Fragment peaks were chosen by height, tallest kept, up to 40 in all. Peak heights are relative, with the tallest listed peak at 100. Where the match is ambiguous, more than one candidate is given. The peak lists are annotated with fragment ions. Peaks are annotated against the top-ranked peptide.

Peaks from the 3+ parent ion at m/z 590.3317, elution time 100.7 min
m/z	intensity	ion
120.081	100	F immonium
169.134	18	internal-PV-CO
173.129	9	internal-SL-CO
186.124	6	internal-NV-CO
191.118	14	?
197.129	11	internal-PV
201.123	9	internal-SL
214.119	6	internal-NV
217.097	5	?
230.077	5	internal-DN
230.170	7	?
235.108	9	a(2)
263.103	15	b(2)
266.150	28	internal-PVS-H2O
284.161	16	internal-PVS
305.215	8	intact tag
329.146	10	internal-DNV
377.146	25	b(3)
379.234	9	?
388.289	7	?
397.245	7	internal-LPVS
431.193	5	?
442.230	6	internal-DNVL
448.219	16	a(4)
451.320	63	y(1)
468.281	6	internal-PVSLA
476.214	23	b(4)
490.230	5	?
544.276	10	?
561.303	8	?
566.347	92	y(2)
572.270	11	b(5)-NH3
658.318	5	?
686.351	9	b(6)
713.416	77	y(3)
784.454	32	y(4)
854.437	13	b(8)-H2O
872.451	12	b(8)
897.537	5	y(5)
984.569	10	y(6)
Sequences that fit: {"FDNVLPVSLAFDK(tmtpro)": "99%"}
Error: +0.1 ppm | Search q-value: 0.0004 | From protein: Ubiquitin-like modifier-activating enzyme ATG7 (Atg7, Q641Y5) | Position in protein: 628-640 | Residues whose order the peaks leave open: F1-D2, L5-P6

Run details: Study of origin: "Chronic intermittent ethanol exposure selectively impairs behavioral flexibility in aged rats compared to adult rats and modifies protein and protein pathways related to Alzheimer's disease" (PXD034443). Source organism: Rattus norvegicus. Sample details: material: hippocampus; time: young adult (8 weeks old at start); tmt mix: ethanol gavage and water gavage rats; fraction: 5. Protein cleavage by trypsin. Instrument = Q Exactive HF.